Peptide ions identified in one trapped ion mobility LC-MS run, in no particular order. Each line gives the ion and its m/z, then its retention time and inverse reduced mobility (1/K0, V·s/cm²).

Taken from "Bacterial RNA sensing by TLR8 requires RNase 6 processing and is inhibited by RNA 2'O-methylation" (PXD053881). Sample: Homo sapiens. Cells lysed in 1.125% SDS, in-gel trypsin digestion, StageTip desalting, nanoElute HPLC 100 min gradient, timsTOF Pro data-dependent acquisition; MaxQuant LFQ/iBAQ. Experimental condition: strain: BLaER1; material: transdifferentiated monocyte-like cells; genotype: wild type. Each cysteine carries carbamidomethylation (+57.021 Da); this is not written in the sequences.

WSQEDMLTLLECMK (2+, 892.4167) RT 89.8 min; 1/K0 = 1.095
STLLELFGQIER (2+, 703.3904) RT 88.0 min; 1/K0 = 0.987
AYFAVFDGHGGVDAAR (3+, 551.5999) RT 56.9 min; 1/K0 = 0.815
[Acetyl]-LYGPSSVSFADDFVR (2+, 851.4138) RT 84.6 min; 1/K0 = 1.071
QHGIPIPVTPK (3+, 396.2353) RT 33.8 min; 1/K0 = 0.725
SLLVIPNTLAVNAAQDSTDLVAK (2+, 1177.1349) RT 87.7 min; 1/K0 = 1.309
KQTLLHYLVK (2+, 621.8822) RT 34.6 min; 1/K0 = 0.930
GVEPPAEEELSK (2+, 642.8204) RT 29.0 min; 1/K0 = 0.921
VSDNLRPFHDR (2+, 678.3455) RT 14.5 min; 1/K0 = 0.965
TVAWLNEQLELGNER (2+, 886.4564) RT 73.7 min; 1/K0 = 1.116
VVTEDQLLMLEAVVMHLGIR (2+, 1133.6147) RT 95.1 min; 1/K0 = 1.376
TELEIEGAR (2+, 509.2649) RT 25.9 min; 1/K0 = 0.854
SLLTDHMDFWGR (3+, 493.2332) RT 73.9 min; 1/K0 = 0.813
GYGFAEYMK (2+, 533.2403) RT 50.5 min; 1/K0 = 0.872
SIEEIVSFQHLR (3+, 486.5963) RT 64.1 min; 1/K0 = 0.818
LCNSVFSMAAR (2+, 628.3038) RT 50.5 min; 1/K0 = 0.925
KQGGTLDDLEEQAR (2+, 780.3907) RT 28.9 min; 1/K0 = 1.008
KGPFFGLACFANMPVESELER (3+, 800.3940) RT 85.7 min; 1/K0 = 0.928
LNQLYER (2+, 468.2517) RT 16.5 min; 1/K0 = 0.810
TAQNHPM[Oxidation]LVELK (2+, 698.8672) RT 23.4 min; 1/K0 = 0.966
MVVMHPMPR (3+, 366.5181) RT 23.1 min; 1/K0 = 0.738
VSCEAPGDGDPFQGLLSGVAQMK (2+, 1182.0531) RT 87.1 min; 1/K0 = 1.279
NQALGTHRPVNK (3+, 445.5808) RT 2.9 min; 1/K0 = 0.755
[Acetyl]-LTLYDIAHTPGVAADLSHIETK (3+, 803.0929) RT 82.7 min; 1/K0 = 1.071
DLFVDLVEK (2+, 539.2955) RT 77.6 min; 1/K0 = 0.893
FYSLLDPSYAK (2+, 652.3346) RT 67.7 min; 1/K0 = 0.978